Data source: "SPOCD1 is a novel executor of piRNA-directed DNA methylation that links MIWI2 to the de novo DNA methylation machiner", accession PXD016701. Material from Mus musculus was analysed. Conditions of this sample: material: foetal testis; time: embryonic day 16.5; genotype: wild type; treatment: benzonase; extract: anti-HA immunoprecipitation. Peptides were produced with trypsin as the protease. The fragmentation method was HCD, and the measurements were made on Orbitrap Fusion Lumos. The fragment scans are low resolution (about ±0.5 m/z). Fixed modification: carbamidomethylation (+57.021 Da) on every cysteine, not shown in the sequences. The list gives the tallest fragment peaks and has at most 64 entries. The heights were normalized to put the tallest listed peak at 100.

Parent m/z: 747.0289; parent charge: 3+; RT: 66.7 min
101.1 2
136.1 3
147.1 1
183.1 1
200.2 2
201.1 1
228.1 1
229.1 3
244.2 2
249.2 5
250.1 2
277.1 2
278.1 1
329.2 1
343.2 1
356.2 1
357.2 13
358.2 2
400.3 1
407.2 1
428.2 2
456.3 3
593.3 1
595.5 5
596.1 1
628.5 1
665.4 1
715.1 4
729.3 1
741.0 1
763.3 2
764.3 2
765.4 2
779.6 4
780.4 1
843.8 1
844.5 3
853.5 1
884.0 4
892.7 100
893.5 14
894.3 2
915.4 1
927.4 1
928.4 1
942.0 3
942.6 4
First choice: LDQVPEEFQGQDRAPEQPR
Conf.: 90%
Theoretical neutral mass: 2238.0665 Da; Share of listed intensity explained: 63%; Bond coverage: 5 of 18; From protein: Nik-related protein kinase (Nrk, Q9R0G8); Protein's organism: Mus musculus; Measured neutral mass: 2238.065 Da
Peak assignments: {"892.7": "y(15)++", "357.2": "b(3)", "595.5": "y(15)+++", "715.1": "y(12)++", "779.6": "y(13)++", "942.0": "y(16)++", "456.3": "b(4)", "229.1": "b(2)", "358.2": "b(3) 13C"}